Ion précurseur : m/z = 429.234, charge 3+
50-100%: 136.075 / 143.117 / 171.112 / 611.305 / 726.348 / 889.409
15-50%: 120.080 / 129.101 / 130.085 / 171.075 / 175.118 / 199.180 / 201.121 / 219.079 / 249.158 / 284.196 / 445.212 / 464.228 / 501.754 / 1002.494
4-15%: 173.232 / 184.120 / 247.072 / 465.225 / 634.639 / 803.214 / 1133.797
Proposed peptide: IGILYDGEHIR (99%)
Explained intensity: 54%
Cleavages seen: 5 of 10
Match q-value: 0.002
Protein match: Calponin-homology (CH) domain-containing protein (fln-2, D0VWL6)
Taxon: Caenorhabditis elegans
Precursor neutral mass: 1284.680 Da
Fragment assignments:
  136.075 immonium Y
  143.117 a2
  171.112 b2
  175.118 y1
  284.196 b3
  445.212 y7^2
  501.754 y8^2
  726.348 y6
  889.409 y7
  1002.494 y8

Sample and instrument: Material from Caenorhabditis elegans was analysed. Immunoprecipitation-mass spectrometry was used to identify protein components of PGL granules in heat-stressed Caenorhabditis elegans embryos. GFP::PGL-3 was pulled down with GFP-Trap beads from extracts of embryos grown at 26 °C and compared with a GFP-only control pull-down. Experimental condition: material: embryos; treatment: heat stress (26 °C); extract: GFP-Trap immunoprecipitation. Proteolysis was carried out with trypsin. Instrument: Orbitrap Exploris 480, HCD.